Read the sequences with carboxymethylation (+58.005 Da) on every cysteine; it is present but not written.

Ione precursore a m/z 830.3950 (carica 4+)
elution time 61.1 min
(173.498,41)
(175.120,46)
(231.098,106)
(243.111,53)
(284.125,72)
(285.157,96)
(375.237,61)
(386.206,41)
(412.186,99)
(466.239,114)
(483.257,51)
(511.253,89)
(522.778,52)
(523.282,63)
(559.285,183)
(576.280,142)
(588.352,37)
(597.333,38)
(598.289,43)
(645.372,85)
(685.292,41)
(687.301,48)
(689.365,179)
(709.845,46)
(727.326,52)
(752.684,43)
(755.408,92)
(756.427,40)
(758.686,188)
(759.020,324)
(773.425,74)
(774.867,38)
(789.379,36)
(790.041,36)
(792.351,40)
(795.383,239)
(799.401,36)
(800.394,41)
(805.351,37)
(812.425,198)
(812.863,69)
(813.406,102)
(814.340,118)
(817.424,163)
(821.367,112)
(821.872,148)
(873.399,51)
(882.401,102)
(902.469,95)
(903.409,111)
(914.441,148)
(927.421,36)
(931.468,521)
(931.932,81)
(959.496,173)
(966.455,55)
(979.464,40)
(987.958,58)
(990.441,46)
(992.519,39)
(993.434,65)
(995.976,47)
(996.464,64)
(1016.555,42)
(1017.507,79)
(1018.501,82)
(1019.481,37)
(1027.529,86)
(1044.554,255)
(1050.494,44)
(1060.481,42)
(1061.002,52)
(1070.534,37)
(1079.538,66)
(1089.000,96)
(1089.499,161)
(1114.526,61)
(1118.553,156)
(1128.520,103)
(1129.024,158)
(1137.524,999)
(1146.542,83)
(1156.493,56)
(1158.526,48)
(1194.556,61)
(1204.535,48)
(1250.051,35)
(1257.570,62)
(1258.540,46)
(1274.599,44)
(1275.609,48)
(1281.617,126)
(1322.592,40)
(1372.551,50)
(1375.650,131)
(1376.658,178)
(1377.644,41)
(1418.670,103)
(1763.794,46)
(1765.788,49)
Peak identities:
  175.120 y1 +R
  375.237 y3 +VT
  588.352 y5 +NV
  645.372 y6 +G
  773.425 y7 +Q
  902.469 y8 +E
  1017.507 y9 +D
  1118.553 y10 +T
  1281.617 y11 +Y
  1418.670 y12 +H
  709.845 y12(2+)
  1763.794 y15 +SEE
  882.401 y15(2+)
  931.932 y16(2+) +V
  995.976 y17(2+) +Q
  1060.481 y18(2+) +E
  1089.000 y19(2+) +G
  1137.524 y20(2+) +P
  758.686 y20(3+)
  576.280 b5
  689.365 b6 +L
  817.424 b7 +Q
  931.468 b8 +N
  466.239 b8(2+)
  1044.554 b9 +I
  522.778 b9(2+)
  873.399 y15-H2O(2+)
  1128.520 y20-H2O(2+)
  1129.024 y20-NH3(2+)
  412.186 b4-NH3
  800.394 b7-NH3
  914.441 b8-NH3
  1027.529 b9-NH3
  812.425 b15-H2O(2+)
  1016.555 a9
  243.111 int QN
  284.125 int PGE
  511.253 int PGEQV
  598.289 int PGEQVS
  523.282 b9(2+)+i
  759.020 y20(3+)+i
  1018.501 y9+i
  1089.499 y19(2+)+i
Candidate: KGNEFLQNIPGEQVSEEHYTDEQGNVVTR at M+1
Probability correct: 90%
Close rivals: n/a
Theoretical neutral mass: 3316.5596 Da
Explained intensity: 60%
Order not shown by the fragments: K1-F5, S15-E17, N25-V26, V27-T28

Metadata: Sample species: Sus scrofa. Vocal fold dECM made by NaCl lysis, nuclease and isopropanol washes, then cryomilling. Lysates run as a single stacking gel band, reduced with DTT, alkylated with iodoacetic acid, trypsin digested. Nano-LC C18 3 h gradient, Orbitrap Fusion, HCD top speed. Sample conditions: material: vocal fold; treatment: decellularized. The digest was prepared with trypsin. Note that the instrument was Orbitrap Fusion.